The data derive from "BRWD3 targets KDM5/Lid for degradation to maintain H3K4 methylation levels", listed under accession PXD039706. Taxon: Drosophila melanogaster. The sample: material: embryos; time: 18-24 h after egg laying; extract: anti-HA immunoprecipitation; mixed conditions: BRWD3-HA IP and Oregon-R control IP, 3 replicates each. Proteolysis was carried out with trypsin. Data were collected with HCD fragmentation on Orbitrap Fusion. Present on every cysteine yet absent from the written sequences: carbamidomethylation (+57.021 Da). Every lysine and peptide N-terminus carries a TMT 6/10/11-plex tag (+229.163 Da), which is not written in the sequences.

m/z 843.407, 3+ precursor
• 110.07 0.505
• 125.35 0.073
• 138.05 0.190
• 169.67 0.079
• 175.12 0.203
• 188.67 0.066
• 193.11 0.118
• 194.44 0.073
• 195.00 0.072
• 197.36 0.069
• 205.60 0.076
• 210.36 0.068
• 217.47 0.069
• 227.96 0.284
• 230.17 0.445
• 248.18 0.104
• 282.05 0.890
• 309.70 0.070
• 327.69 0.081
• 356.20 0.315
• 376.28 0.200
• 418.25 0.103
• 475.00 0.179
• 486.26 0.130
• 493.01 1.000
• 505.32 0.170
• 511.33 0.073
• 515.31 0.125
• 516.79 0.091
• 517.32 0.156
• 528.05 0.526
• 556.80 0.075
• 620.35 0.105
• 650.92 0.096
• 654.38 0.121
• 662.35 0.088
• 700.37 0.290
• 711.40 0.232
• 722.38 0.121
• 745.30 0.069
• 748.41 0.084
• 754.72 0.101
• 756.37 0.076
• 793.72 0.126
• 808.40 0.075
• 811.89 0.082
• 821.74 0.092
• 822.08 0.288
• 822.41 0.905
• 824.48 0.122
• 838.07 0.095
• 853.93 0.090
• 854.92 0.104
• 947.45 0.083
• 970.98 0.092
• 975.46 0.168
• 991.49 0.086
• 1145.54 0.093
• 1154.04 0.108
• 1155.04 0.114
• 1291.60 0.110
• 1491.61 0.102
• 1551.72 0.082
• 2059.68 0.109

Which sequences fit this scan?
STVHGIM[Oxidation]HENDAQDQDEK, almost certain

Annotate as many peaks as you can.
110.07 (H immonium) | 230.17 (cleaved tag) | 356.20 (b5++) | 822.08 (precursor-CH4SO+++) | 711.40 (b5+) | 376.28 (y1+) | 505.32 (y2+) | 517.32 (b3+) | 486.26 (b7++) | 824.48 (b6+) | 654.38 (b4+) | 1291.60 (y9+) | 620.35 (y3+) | 418.25 (b2+) | 991.49 (y6+) | 748.41 (y4+) | 327.69 (b4++)